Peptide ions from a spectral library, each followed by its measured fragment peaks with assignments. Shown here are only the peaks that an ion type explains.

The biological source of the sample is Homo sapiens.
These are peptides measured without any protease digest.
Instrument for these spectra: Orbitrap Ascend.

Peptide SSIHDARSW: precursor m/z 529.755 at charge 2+
• 110.0713 → 7 H immonium,
• 159.0918 → 2 W immonium,
• 175.0714 → 2 b2,
• 205.0978 → 3 y1,
• 306.1451 → 2 b6(2+),
• 425.2151 → 3 b4,
• 519.2695 → 9 y4,
• 520.7482 → 7 prec-18(2+),
• 540.2433 → 2 b5,
• 634.2939 → 20 y5,
• 771.3547 → 58 y6,
• 884.4364 → 8 y7,
• 1058.5007 → 100 prec
Confidence: 0.99